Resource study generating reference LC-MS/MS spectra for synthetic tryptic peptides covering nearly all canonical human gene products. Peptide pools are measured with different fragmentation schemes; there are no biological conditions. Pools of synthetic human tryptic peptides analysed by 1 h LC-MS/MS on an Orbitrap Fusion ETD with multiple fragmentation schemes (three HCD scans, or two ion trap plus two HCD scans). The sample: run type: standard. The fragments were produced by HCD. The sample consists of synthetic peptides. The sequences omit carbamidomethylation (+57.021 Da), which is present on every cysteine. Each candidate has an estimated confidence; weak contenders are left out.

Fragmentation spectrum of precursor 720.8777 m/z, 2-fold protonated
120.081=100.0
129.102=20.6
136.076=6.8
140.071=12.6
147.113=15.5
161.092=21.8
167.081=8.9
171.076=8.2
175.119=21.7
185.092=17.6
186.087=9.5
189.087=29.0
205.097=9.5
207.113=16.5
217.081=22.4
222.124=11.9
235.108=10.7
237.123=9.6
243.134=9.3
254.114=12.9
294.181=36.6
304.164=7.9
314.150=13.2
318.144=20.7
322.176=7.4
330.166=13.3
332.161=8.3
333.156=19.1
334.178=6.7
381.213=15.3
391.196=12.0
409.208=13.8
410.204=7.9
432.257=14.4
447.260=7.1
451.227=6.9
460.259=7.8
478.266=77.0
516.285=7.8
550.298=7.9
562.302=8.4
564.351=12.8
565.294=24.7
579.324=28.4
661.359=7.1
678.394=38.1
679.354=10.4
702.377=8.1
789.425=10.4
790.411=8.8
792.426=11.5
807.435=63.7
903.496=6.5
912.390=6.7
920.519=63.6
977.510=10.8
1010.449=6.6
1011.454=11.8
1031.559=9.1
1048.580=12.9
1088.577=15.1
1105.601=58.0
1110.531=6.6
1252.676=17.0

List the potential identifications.
TSFGQLEVFREK - secure, 99%

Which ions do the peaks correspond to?
147.113 y1; 432.257 y3; 579.324 y4; 678.394 y5; 807.435 y6; 920.519 y7; 1048.580 y8; 1105.601 y9; 1252.676 y10; 189.087 b2; 129.102 y1-18; 562.302 y4-17; 789.425 y6-18; 790.411 y6-17; 903.496 y7-17; 1031.559 y8-17; 516.285 y8-17^2; 1088.577 y9-17; 171.076 b2-18; 318.144 b3-18; 161.092 a2; 186.087 int(GQ); 205.097 int(FG); 207.113 int(SF-28); 235.108 int(SF); 243.134 int(LE); 333.156 int(FGQ); 120.081 imm. F